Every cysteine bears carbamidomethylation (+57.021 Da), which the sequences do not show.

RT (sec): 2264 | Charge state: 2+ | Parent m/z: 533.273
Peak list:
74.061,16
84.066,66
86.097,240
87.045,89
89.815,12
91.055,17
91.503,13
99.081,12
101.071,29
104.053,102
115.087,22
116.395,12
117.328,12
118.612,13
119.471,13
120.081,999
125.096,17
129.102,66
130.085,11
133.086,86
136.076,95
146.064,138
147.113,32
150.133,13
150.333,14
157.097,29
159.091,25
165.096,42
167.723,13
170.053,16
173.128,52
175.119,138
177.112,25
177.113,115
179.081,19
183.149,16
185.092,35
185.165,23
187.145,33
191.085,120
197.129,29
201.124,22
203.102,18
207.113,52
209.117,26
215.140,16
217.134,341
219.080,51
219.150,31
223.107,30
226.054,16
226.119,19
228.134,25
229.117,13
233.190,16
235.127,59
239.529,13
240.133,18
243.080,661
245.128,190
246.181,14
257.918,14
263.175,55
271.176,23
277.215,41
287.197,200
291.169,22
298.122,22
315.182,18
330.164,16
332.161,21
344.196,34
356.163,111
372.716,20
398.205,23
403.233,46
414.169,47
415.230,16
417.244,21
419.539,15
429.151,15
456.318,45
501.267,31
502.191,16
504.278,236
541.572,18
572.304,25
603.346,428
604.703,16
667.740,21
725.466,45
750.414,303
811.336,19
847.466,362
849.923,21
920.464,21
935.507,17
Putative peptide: MSPFVSELR
Confidence: high, 99%
PTMs: none | Calculated mass: 1064.5325 Da | Share of listed intensity explained: 54% | Cleavages seen: 6 of 8 | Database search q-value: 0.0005 | Protein: malate dehydrogenase (LOC112294408, A0A2K1J2Y5) | Position in protein: 121-129 | Observed mass: 1064.531 Da | Order not fixed by the main ion series: M1-S2, E7-L8
Explained peaks: imm(L/I) = 86.097, imm(M) = 104.053, imm(F) = 120.081, SP-CO internal = 157.097, y1 = 175.119, SP internal = 185.092, a2 = 191.085, PF-CO internal = 217.134, b2 = 219.080, PF internal = 245.128, y2-NH3 = 271.176, b3-H2O = 298.122, SEL internal = 330.164, SPF internal = 332.161, PFV internal = 344.196, y7-H2O 2+ = 415.230, y3 = 417.244, y4 = 504.278, y5 = 603.346, y6 = 750.414, y7 = 847.466

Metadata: The proteins were cleaved with trypsin. Measurements were performed with Q Exactive as the instrument.